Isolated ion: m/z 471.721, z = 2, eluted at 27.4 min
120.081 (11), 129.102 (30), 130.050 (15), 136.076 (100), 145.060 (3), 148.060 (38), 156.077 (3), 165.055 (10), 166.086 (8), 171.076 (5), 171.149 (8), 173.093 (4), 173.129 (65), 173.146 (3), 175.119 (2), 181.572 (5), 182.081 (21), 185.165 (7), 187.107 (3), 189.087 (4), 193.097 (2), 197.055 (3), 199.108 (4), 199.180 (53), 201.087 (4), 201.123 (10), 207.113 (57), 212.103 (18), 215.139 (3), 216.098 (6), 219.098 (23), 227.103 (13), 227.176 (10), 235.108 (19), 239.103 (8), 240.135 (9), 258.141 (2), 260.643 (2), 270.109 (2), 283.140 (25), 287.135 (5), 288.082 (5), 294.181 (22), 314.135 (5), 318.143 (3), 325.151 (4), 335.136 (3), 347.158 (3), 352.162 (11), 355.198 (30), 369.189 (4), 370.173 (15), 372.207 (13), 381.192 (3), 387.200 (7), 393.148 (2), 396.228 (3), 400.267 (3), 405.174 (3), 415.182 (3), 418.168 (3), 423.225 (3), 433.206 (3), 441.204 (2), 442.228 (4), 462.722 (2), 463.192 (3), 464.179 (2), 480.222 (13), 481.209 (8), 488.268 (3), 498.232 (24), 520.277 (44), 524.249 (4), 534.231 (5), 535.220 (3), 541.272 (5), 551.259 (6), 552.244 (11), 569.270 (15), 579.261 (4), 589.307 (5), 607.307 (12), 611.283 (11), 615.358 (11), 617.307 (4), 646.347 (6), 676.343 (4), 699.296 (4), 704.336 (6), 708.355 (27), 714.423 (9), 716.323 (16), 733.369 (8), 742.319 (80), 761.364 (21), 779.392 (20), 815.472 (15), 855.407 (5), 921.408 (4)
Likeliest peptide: SLMRESGY [near certain, 99%]
Mods: none; Theoretical neutral mass: 941.4277 Da; Intensity explained: 29%; Backbone bonds with an ion: 7 of 7; Protein: Epoxide hydrolase 1 (EPHX1, P07099); Residues: 292-299
Peak identities:
Y immonium	136.076
a(2)	173.129
y(1)	182.081
b(2)	201.123
y(2)	239.103
precursor-18^2+	462.722
b(4)	488.268
y(5)	611.283
b(5)	617.307
a(6)	676.343
b(6)	704.336
a(7)	733.369
y(6)	742.319
b(7)	761.364
y(7)	855.407

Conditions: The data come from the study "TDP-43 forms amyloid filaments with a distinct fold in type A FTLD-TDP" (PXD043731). The sample was obtained from Homo sapiens. Enzymatic digestion was performed using chymotrypsin. The mass spectrometer used was Orbitrap Eclipse, with HCD as the fragmentation method.